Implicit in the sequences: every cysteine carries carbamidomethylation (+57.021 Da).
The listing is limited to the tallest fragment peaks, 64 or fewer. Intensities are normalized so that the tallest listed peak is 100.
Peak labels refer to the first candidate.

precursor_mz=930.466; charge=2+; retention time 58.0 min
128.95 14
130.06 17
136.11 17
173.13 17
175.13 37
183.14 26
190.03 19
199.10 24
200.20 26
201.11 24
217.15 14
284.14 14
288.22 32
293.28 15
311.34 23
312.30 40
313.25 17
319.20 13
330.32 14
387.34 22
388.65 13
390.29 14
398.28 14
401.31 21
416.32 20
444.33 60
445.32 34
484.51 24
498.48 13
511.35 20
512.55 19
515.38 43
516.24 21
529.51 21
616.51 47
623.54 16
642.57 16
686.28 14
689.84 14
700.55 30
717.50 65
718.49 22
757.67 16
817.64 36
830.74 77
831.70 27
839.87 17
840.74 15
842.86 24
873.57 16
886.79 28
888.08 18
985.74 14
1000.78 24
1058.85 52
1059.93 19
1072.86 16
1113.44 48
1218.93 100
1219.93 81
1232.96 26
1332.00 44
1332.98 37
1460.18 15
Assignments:
y1 175.13
y3 387.34
y4 444.33
y5 515.38
y6 616.51
y7 717.50
y8 830.74
y10 1058.85
y11 1218.93
y12 1332.00
b3 330.32
b4 401.31
b5 529.51
b6 642.57
y5-NH3 498.48
y7-NH3 700.55
b2-H2O 183.14
b3-H2O 312.30
b5-H2O 511.35
a2 173.13
y7 isotope 718.49
y8 isotope 831.70
y10 isotope 1059.93
y11 isotope 1219.93
y12 isotope 1332.98
Matches:
1. LSEAQLCEVLTTAGPDR (secure)
Elemental formula: C77H130N22O29S
Monoisotopic mass: 1858.9095 Da
Matched intensity: 55%
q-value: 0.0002
Residues whose order the peaks leave open: L1-E3, E8-V9, P15-D16

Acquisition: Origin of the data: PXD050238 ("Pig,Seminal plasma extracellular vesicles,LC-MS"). The biological material was derived from Sus scrofa domesticus. Extracellular vesicles isolated from seminal plasma by differential ultracentrifugation and 0.22 µm filtration; lysed in 8 M urea, reduced, alkylated, trypsin-digested by FASP; C18 nano-LC with 12-step separation on Orbitrap Fusion, data-dependent MS/MS. Experimental condition: strain: Yorkshire; material: seminal plasma extracellular vesicles; extract: ultracentrifugation-isolated vesicles, urea lysis, FASP trypsin digest. The digest was prepared with trypsin. Fragmentation: HCD; instrument: Orbitrap Fusion. The fragment scans are low resolution (about ±0.5 m/z).